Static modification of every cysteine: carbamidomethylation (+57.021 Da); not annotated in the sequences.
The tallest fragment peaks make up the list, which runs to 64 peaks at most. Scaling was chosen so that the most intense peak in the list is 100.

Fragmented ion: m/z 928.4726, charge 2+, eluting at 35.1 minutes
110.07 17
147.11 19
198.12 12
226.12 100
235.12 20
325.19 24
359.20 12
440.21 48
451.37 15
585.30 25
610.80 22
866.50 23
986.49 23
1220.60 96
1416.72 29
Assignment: PQVDPVPHGTGSVPESPR [0.90]
Formula: C80H126N24O27
Monoisotopic mass: 1854.9224 Da
Error: +4.4 ppm
Order taken from the database: P1-Q2, P5-V6, P7-H8, G9-V13, P14-E15, S16-R18
Matched peaks: 110.07 -> imm H, 198.12 -> a2, 226.12 -> b2, 235.12 -> int(PH), 325.19 -> b3, 359.20 -> y3, 440.21 -> b4, 585.30 -> y5, 610.80 -> y12²⁺, 986.49 -> y10, 1220.60 -> y12, 1416.72 -> y14

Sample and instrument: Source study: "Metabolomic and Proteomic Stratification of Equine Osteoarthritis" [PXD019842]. Organism(s): Equus caballus. Sample conditions: material: synovial fluid; extract: ProteoMiner depleted. Digestion enzyme: trypsin. Instrument of acquisition: Q Exactive.